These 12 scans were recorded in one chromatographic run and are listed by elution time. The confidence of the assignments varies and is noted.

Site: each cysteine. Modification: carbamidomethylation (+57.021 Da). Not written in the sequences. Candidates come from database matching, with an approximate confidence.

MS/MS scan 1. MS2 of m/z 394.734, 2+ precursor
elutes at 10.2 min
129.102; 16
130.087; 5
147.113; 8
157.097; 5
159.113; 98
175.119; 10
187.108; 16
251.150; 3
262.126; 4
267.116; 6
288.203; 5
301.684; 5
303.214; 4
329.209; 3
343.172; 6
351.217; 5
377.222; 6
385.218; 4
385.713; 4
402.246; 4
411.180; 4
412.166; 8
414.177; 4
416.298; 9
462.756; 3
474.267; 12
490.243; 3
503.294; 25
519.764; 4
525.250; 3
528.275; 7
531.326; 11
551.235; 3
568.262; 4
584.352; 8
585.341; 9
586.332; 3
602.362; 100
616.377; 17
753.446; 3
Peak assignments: [(129.102, "y1-H2O"), (130.087, "y1-NH3"), (147.113, "y1"), (159.113, "a2"), (187.108, "b2"), (301.684, "y5 2+"), (343.172, "internal-ADR"), (351.217, "y6 2+"), (385.218, "internal-DRL"), (416.298, "y3"), (531.326, "y4"), (584.352, "y5-H2O"), (585.341, "y5-NH3"), (602.362, "y5")]
Sequence: SVADRLK
Probability correct: 85%
Protein match: Peroxisomal acyl-coenzyme A oxidase 3 (Acox3, Q9EPL9) | Residues: 691-697
Probable second peptide in the scan: KMGNHLTNLR (3+), giving y1 175.119, y2 288.203, y3 402.246, y4 503.294, b5 568.262, y5 616.377

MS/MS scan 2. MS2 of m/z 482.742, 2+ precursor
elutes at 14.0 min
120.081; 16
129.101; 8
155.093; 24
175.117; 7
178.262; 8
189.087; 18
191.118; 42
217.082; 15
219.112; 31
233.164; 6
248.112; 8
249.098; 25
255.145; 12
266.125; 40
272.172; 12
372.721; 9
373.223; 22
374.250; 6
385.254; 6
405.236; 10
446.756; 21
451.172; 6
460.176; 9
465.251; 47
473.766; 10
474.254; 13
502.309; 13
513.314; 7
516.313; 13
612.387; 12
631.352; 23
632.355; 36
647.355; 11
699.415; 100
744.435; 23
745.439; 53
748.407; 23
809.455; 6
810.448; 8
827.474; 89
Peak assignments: none
Sequence: not identified
Seems to contain ions of: HQSVQLPR (2+), giving y1 175.117, b2 266.125, y2 272.172, y3 385.254, y4 513.314, y5 612.387, y6 699.415, y7 827.474

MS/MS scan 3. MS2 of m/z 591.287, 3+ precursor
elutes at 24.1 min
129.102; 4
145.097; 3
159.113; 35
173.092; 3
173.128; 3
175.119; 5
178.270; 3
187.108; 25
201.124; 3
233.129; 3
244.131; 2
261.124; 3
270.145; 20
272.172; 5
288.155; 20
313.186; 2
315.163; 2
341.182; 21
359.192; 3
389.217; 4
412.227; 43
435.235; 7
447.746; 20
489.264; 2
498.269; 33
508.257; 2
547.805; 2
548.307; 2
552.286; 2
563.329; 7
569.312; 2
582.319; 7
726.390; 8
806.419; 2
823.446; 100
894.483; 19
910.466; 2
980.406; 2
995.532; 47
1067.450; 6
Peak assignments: none
Sequence: unassigned
Seems to contain ions of: SVTAPYKYPR (2+), giving y1 175.119, b2 187.108, y2 272.172, b3 288.155, b4 359.192, y3 435.235, y4 563.329, y5 726.390, y6 823.446, y7 894.483, b8 910.466, y8 995.532

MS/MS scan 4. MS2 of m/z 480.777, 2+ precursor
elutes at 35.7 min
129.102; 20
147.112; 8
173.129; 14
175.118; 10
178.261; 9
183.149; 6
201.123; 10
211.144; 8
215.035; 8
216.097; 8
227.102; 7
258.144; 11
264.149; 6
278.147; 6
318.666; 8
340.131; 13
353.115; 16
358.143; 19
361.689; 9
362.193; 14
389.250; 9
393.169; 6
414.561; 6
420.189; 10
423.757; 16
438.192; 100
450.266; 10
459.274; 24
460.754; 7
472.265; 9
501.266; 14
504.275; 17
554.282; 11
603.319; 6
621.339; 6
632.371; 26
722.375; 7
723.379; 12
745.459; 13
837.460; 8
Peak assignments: [(129.102, "y1-H2O"), (147.112, "y1"), (216.097, "b2"), (423.757, "y7 2+"), (472.265, "precursor-NH3 2+"), (504.275, "y4"), (632.371, "y5"), (745.459, "y6")]
Sequence: NTLKPPYK
Probability correct: 90%

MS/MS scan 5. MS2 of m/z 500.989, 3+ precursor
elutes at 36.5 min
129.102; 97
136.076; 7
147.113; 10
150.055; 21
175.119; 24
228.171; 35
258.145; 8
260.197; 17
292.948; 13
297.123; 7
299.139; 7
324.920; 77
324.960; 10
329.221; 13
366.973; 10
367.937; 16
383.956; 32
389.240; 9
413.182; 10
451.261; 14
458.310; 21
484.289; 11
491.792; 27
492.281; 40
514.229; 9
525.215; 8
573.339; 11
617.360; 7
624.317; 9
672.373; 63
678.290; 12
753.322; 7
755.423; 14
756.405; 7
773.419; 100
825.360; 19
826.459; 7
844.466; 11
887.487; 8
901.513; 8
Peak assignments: none
Sequence: unidentified
Seems to contain ions of: VKTPWELK (2+), giving y1 147.113, b2 228.171, y2 260.197, b3 329.221, y3 389.240, y5 672.373, y6 773.419, y7 901.513

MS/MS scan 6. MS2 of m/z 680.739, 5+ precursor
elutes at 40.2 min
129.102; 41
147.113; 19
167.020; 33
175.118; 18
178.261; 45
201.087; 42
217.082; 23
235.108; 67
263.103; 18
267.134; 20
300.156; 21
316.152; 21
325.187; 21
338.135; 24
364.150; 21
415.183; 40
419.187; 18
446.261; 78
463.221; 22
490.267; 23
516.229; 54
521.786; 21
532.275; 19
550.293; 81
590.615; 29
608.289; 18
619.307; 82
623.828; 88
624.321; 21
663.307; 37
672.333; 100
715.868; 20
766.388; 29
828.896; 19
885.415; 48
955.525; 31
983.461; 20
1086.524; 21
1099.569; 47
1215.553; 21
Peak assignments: none
Sequence: no reliable match

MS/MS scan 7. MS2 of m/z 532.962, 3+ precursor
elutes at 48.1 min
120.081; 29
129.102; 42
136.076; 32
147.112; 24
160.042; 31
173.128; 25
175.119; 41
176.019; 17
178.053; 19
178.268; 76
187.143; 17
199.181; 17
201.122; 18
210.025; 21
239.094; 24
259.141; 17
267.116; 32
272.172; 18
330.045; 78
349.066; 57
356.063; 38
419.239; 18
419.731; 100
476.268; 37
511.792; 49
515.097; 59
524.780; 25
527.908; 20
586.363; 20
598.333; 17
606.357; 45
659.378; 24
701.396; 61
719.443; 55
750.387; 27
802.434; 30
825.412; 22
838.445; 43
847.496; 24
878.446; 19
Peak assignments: [(120.081, "immonium F"), (129.102, "y1-H2O"), (136.076, "immonium Y"), (147.112, "y1"), (259.141, "b5-H2O 2+"), (606.357, "y5"), (719.443, "y6"), (750.387, "b7"), (847.496, "y7"), (878.446, "b8")]
Sequence: KAYATSQQIFQAIK
Probability correct: 75%

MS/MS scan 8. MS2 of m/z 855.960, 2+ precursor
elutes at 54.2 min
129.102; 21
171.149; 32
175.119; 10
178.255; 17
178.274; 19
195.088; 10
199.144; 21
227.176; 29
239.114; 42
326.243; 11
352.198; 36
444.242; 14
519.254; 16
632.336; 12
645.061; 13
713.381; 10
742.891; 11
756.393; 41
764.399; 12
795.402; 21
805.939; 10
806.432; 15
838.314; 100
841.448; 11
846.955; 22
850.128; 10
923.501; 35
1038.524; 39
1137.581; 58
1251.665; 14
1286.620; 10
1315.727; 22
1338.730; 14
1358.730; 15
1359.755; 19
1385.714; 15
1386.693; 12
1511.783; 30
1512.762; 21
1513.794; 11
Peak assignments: none
Sequence: none found

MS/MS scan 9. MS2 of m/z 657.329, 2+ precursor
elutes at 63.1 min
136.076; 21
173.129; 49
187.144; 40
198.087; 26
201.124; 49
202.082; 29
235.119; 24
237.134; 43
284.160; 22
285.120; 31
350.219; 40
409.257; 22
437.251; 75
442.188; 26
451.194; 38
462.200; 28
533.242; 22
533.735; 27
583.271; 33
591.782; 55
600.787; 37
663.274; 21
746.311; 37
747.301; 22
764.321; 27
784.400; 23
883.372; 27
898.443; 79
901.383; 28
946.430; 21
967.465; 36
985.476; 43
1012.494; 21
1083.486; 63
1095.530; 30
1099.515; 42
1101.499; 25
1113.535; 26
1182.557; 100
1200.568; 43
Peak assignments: none
Sequence: none found

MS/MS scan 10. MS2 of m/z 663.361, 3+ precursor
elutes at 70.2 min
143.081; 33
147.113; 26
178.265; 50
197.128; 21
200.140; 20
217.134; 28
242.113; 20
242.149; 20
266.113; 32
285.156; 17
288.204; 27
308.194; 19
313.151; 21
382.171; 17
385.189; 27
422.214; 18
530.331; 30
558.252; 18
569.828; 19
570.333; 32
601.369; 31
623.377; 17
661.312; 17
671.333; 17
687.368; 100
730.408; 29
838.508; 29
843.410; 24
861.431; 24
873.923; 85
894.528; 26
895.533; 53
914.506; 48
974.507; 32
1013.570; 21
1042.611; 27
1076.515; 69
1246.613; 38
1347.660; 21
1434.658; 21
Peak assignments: none
Sequence: not identified

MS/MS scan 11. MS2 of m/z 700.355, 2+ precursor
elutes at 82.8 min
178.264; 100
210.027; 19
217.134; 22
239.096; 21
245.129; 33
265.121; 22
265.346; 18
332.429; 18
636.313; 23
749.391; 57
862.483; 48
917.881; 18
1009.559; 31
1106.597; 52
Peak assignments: [(217.134, "internal-PF-CO"), (245.129, "internal-PF"), (265.121, "a2"), (636.313, "y5"), (749.391, "y6"), (862.483, "y7"), (1009.559, "y8"), (1106.597, "y9")]
Sequence: EYPFILDAFQR as its M+1 isotope
Probability correct: 90%

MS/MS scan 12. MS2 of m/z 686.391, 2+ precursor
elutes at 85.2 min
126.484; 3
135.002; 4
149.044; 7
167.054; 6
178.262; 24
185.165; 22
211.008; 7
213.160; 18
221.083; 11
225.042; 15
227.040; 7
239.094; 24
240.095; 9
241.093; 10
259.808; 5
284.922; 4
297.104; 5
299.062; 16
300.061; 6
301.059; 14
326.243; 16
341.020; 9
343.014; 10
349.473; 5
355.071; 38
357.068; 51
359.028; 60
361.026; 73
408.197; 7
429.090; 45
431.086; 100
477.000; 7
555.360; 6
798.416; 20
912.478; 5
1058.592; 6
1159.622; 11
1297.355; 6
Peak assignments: [(185.165, "a2"), (213.160, "b2"), (798.416, "y6"), (1058.592, "y8"), (1159.622, "y9")]
Sequence: IVTFIPFYMIK
Probability correct: 55%

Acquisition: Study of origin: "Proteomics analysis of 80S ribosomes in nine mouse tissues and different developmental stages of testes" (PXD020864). Source species: Mus musculus. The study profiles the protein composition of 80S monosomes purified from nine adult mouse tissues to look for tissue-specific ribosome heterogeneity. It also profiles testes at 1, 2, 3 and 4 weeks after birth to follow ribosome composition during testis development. Recorded for this sample: material: kidney; time: adult; extract: 80S ribosome (monosome) proteins. Cleavage enzyme: trypsin. Data were collected with HCD fragmentation on Orbitrap Fusion Lumos.